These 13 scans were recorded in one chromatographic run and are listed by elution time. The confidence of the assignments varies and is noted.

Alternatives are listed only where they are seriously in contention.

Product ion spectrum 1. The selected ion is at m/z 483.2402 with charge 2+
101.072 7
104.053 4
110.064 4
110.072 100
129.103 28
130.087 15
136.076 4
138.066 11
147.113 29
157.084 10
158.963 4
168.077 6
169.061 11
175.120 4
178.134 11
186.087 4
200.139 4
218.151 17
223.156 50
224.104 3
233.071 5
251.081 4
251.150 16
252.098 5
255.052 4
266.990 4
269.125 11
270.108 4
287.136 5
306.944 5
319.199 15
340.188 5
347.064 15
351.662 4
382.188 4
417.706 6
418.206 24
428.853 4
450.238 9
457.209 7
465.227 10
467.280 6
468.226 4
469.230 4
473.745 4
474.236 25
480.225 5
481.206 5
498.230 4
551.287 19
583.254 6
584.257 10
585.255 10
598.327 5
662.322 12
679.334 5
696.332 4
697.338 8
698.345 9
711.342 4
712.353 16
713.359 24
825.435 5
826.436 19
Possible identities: {"QGTQTMTAK": "confident, 99%"}
Ion assignments:
- 101.072: a1
- 104.053: imm(M)
- 129.103: y1-H2O
- 130.087: y1-NH3
- 147.113: y1
- 168.077: b2-H2O
- 169.061: b2-NH3
- 186.087: b2
- 200.139: y2-H2O
- 218.151: y2
- 269.125: b3-H2O
- 270.108: b3-NH3
- 287.136: b3
- 319.199: y3
- 382.188: y7-NH3(2+)
- 450.238: y4
- 474.236: parent-H2O(2+)
- 498.230: b5-H2O
- 551.287: y5
- 662.322: y6-NH3

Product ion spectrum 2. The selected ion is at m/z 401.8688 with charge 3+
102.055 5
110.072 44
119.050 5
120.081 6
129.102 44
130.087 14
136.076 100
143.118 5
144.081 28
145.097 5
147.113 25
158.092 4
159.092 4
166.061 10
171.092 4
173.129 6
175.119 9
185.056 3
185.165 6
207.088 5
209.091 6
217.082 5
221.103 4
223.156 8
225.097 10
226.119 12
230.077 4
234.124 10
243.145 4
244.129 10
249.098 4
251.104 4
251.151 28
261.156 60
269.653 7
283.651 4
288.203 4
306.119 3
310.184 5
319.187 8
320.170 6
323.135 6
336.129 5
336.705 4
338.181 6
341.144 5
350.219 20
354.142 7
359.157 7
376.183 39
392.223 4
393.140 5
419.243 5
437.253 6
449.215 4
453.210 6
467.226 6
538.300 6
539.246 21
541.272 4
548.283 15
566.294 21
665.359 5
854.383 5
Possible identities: {"VLHSEVYN[Deamidated]NK": "fairly confident, 90%"}
Ion assignments:
- 102.055: imm(E)
- 110.072: imm(H)
- 129.102: y1-H2O
- 130.087: y1-NH3
- 136.076: imm(Y)
- 147.113: y1
- 185.165: a2
- 207.088: internal HS-H2O
- 217.082: internal SE
- 223.156: internal LH-CO
- 225.097: internal HS
- 230.077: internal N[Deamidated]N
- 243.145: y2-H2O
- 244.129: y2-NH3
- 251.151: internal LH
- 261.156: y2
- 283.651: b5(2+)
- 320.170: internal LHS-H2O
- 336.129: internal HSE-H2O
- 338.181: internal LHS
- 350.219: b3
- 354.142: internal HSE
- 359.157: y3-NH3
- 376.183: y3
- 393.140: internal YN[Deamidated]N
- 419.243: b4-H2O
- 437.253: b4
- 453.210: internal HSEV
- 467.226: internal LHSE
- 538.300: a5
- 539.246: y4
- 548.283: b5-H2O
- 566.294: b5
- 665.359: b6
- 854.383: y7

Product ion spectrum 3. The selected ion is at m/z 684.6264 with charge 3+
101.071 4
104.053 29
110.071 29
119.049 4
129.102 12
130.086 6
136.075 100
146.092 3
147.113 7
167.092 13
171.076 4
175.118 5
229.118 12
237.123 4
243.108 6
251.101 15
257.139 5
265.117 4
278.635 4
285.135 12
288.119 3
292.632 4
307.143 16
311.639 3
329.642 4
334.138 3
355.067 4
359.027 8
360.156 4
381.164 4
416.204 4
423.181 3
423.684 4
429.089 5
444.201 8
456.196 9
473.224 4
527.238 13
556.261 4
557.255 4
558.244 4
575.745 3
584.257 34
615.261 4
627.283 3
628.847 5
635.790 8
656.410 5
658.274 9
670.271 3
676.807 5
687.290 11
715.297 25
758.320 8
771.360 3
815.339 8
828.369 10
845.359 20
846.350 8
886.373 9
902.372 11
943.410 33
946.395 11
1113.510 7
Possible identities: {"HFNQMLD[Carbamidomethyl]YTSAENHC[Carbamidomethyl]K": "doubtful, 25%", "[Carbamidomethyl]-HFNQMLDYTSAENHC[Carbamidomethyl]K": "doubtful, 15%", "H[Carbamidomethyl]FNQMLDYTSAENHC[Carbamidomethyl]K": "doubtful, 10%"}
Same sequence; the site is what is uncertain.
Ion assignments under the best match:
- 101.071: imm(Q)
- 104.053: imm(M)
- 110.071: imm(H)
- 129.102: y1-H2O
- 130.086: y1-NH3
- 136.075: imm(Y)
- 147.113: y1
- 237.123: internal YT-CO
- 243.108: internal NQ
- 257.139: a2
- 265.117: internal YT
- 285.135: b2
- 288.119: internal SAE
- 307.143: y2
- 329.642: b5(2+)
- 381.164: b3-H2O
- 423.181: y7(2+)
- 423.684: y7(2+) M+1
- 444.201: y3
- 527.238: b4
- 558.244: y4
- 658.274: b5
- 687.290: y5
- 758.320: y6
- 771.360: b6
- 845.359: y7
- 943.410: b7
- 946.395: y8

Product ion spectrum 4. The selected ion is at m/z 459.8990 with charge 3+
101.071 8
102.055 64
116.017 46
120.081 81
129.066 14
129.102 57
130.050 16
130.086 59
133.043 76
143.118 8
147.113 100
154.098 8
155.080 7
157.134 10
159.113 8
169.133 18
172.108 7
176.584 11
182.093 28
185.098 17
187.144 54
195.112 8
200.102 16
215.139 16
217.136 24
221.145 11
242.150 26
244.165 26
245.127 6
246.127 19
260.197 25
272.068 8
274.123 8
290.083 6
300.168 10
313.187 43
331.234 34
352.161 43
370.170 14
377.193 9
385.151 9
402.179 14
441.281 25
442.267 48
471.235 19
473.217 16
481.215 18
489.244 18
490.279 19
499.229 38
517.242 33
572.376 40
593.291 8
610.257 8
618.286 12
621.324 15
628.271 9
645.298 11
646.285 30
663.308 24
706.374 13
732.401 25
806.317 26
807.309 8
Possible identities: {"KD[Dehydrated]GSFEC[Carbamidomethyl]IQAIK": "tentative, 60%", "KDGS[Dehydrated]FEC[Carbamidomethyl]IQAIK": "doubtful, 30%"}
Same sequence; the site is what is uncertain.
Ion assignments under the best match:
- 101.071: imm(Q)
- 102.055: imm(E)
- 120.081: imm(F)
- 129.102: y1-H2O
- 130.086: y1-NH3
- 133.043: imm(C(cam))
- 147.113: y1
- 172.108: internal QA-CO
- 176.584: b4-H2O(2+)
- 200.102: internal QA
- 242.150: internal IQ
- 246.127: internal C[Carbamidomethyl]I-CO
- 260.197: y2
- 272.068: internal EC[Carbamidomethyl]-H2O
- 274.123: internal C[Carbamidomethyl]I
- 290.083: internal EC[Carbamidomethyl]
- 313.187: internal IQA
- 331.234: y3
- 352.161: b4-H2O
- 370.170: b4
- 402.179: internal C[Carbamidomethyl]IQ
- 441.281: y4-H2O
- 442.267: y4-NH3
- 473.217: internal C[Carbamidomethyl]IQA
- 489.244: a5
- 499.229: b5-H2O
- 517.242: b5
- 572.376: y5
- 618.286: a6
- 628.271: b6-H2O
- 646.285: b6
- 732.401: y6
- 806.317: b7

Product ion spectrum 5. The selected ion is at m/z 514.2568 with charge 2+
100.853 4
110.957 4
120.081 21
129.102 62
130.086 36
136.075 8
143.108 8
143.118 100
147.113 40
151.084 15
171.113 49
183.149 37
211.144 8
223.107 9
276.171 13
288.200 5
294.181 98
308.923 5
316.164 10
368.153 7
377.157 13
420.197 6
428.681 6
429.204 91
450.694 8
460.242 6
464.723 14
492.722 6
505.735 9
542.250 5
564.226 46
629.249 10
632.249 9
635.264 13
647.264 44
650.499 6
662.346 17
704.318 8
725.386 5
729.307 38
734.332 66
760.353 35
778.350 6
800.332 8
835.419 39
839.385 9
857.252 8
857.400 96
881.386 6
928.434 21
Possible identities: {"VAPLSEDFK plus a sodium ion in place of a proton (+21.982 Da), site not determined": "fairly confident, 90%"}
Ion assignments:
- 120.081: imm(F)
- 129.102: y1-H2O
- 130.086: y1-NH3
- 143.118: a2
- 147.113: y1
- 171.113: b2
- 183.149: internal PL-CO
- 211.144: internal PL
- 276.171: y2-H2O
- 294.181: y2
- 420.197: y7-H2O(2+)
- 429.204: y7(2+)
- 464.723: y8(2+)
- 564.226: internal PLSE[Cation:Na]D
- 629.249: y5-H2O
- 647.264: y5
- 734.332: b7
- 760.353: y6
- 839.385: y7-H2O
- 857.400: y7
- 928.434: y8

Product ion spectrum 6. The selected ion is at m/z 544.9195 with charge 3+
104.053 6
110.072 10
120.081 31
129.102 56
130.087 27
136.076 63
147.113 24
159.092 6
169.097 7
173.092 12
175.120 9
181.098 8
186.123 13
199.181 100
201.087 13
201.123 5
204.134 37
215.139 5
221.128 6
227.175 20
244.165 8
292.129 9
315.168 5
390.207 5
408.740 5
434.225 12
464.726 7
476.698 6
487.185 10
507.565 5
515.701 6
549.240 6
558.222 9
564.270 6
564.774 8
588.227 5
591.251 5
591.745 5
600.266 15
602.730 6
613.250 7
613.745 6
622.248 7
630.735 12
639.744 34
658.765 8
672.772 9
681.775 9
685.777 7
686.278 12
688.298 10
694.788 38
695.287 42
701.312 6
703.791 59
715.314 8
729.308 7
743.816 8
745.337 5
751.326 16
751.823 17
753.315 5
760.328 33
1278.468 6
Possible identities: {"LLYQESALQDTEGK plus a calcium ion in place of two protons (+37.947 Da), site not determined": "fairly confident, 90%"}
Ion assignments:
- 129.102: y1-H2O
- 130.087: y1-NH3
- 136.076: imm(Y)
- 147.113: y1
- 186.123: y2-H2O
- 199.181: a2
- 204.134: y2
- 227.175: b2
- 292.129: internal YQ
- 315.168: y3-H2O
- 434.225: y4
- 558.222: y10(2+)
- 613.250: y11-H2O(2+)
- 613.745: y11-NH3(2+)
- 622.248: y11(2+)
- 694.788: y12-H2O(2+)
- 695.287: y12-NH3(2+)
- 703.791: y12(2+)
- 751.326: y13-H2O(2+)
- 751.823: y13-NH3(2+)
- 760.328: y13(2+)

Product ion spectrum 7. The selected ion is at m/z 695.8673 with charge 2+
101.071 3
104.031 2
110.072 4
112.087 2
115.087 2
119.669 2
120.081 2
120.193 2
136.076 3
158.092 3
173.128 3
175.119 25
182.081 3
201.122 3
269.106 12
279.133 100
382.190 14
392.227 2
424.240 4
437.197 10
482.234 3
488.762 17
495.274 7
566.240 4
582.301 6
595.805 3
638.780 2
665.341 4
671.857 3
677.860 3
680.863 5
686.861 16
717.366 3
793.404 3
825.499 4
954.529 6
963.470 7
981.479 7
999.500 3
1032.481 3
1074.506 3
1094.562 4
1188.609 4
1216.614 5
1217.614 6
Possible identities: {"ISVDEIGPQALAR with a sodium ion in place of a proton (+21.982 Da); the site is not settled": "tentative, 40%"}
Ion assignments:
- 101.071: imm(Q)
- 112.087: imm(R-NH3)
- 158.092: y1-NH3
- 173.128: a2
- 175.119: y1
- 201.122: b2
- 437.197: b4
- 566.240: b5
- 595.805: y11(2+)
- 686.861: parent-H2O(2+)
- 825.499: y8
- 954.529: y9
- 1032.481: b10
- 1074.506: y10-NH3
- 1216.614: b12
- 1217.614: b12 M+1

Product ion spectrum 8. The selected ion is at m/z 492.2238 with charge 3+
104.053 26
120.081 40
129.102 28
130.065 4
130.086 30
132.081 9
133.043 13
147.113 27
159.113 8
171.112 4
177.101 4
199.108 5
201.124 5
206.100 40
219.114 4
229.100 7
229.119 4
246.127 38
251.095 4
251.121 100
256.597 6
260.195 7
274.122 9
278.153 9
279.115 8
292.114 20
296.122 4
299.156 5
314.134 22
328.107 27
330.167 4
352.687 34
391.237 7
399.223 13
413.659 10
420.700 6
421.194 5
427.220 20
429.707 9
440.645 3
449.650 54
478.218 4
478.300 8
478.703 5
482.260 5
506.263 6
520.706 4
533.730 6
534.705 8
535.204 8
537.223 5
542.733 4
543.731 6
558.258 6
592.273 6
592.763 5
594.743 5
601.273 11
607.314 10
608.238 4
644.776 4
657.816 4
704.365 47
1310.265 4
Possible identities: {"C[Carbamidomethyl]LVEDAGDVAFIK plus a calcium ion in place of two protons (+37.947 Da), site not determined": "tentative, 40%"}
Ion assignments:
- 120.081: imm(F)
- 129.102: y1-H2O
- 130.086: y1-NH3
- 133.043: a1
- 147.113: y1
- 246.127: a2
- 260.195: y2
- 274.122: b2
- 478.300: y4
- 542.733: y10-H2O(2+)
- 592.273: y11-H2O(2+)
- 592.763: y11-NH3(2+)
- 601.273: y11(2+)
- 657.816: y12(2+)

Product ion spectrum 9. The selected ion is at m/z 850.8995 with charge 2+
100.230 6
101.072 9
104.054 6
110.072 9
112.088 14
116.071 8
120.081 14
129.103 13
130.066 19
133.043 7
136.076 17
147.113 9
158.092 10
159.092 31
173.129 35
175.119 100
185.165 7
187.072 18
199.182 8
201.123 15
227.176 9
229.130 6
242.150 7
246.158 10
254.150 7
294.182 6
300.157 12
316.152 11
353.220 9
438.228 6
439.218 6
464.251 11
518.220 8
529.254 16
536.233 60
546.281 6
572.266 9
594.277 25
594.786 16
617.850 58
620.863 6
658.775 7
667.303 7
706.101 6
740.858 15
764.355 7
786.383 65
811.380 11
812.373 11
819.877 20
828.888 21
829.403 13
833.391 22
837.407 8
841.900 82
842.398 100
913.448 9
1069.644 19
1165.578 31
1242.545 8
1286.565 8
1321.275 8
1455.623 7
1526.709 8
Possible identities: {"EGLVDINTYQNWAR + a sodium ion in place of a proton (+21.982 Da) (site open)": "fairly confident, 90%"}
Ion assignments:
- 101.072: imm(Q)
- 112.088: imm(R-NH3)
- 136.076: imm(Y)
- 158.092: y1-NH3
- 159.092: imm(W)
- 175.119: y1
- 187.072: b2
- 229.130: y2-NH3
- 246.158: y2
- 300.157: b3
- 518.220: b5-H2O
- 529.254: y4-NH3
- 536.233: b5
- 546.281: y4
- 786.383: y13(2+)
- 837.407: y6
- 841.900: parent-H2O(2+)
- 842.398: parent-NH3(2+)
- 1165.578: y9
- 1526.709: b13

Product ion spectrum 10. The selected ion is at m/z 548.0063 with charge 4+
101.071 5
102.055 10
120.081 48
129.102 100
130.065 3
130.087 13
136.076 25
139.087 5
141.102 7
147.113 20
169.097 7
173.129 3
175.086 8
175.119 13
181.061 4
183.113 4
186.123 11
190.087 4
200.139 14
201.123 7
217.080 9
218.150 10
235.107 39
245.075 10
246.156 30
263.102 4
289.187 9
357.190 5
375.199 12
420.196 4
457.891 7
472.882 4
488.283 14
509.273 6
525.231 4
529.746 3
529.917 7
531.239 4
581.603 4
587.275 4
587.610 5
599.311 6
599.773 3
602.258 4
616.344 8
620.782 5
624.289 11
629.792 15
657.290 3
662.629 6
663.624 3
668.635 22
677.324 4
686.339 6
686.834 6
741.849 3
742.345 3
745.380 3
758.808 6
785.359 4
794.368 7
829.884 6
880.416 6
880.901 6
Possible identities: not identified

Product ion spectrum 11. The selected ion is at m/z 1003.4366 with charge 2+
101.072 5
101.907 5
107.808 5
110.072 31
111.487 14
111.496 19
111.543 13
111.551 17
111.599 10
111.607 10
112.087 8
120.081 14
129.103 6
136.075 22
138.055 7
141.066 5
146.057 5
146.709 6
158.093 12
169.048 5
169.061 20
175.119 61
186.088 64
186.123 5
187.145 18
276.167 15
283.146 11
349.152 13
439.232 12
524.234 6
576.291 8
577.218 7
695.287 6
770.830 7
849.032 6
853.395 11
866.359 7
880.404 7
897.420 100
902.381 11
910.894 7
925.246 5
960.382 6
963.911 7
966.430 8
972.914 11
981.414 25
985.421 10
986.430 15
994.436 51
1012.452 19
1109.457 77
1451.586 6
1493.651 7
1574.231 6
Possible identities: {"GQYFSFLEDYGTHYTR with a sodium ion in place of a proton (+21.982 Da) (unlocalised)": "fairly confident, 90%"}
Ion assignments:
- 101.072: imm(Q)
- 110.072: imm(H)
- 112.087: imm(R-NH3)
- 120.081: imm(F)
- 136.075: imm(Y)
- 158.093: a2
- 169.061: b2-NH3
- 175.119: y1
- 186.088: b2
- 276.167: y2
- 349.152: b3
- 439.232: y3
- 576.291: y4
- 880.404: y7-NH3
- 897.420: y7
- 902.381: y14-NH3(2+)
- 910.894: y14(2+)
- 966.430: y15-NH3(2+)
- 994.436: b8
- 1012.452: y8
- 1109.457: b9
- 1493.651: y12-NH3

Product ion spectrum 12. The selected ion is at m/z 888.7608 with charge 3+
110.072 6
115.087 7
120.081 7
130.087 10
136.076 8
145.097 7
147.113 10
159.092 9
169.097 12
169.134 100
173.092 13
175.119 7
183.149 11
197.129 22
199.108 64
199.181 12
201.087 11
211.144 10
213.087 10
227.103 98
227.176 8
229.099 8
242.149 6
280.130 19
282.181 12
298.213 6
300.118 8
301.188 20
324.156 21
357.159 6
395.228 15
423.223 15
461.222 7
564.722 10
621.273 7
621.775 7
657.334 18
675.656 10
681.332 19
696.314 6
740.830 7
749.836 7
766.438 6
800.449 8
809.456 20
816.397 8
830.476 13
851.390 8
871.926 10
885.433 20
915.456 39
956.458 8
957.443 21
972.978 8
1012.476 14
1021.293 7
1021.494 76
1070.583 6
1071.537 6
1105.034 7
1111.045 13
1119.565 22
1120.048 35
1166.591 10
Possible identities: no confident match

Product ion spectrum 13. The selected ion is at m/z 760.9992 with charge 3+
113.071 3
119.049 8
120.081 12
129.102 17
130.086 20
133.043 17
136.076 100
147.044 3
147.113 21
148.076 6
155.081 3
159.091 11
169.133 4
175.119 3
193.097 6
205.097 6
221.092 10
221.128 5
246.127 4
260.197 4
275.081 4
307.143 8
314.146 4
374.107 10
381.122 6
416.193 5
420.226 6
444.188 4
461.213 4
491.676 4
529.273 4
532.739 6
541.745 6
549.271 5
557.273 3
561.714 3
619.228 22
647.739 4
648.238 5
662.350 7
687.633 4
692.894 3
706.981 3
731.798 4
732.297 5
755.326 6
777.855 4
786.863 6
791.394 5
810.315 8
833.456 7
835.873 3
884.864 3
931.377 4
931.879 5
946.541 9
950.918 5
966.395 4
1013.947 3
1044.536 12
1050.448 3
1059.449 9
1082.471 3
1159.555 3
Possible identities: {"YGC[Carbamidomethyl]NVDYVLDGPVEIEC[Carbamidomethyl]LK, carrying a calcium ion in place of two protons (+37.947 Da) at an undetermined site": "fairly confident, 90%"}
Ion assignments:
- 129.102: y1-H2O
- 130.086: y1-NH3
- 133.043: imm(C(cam))
- 136.076: imm(Y)
- 147.113: y1
- 155.081: internal GP
- 193.097: a2
- 221.092: b2
- 260.197: y2
- 275.081: internal C[Carbamidomethyl]N
- 381.122: b3
- 420.226: y3
- 549.271: y4
- 662.350: y5
- 687.633: y17(3+)
- 755.326: parent-NH3(3+)
- 791.394: y6
- 835.873: y14-NH3(2+)
- 950.918: y16(2+)
- 1044.536: y9
- 1050.448: y18-H2O(2+)
- 1059.449: y18(2+)
- 1159.555: y10

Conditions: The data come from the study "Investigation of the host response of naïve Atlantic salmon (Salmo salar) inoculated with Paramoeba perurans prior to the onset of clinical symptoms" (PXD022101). organism=Salmo salar. The sample: material: blood serum. Proteins were digested with trypsin. Run on Q Exactive, fragmented with HCD.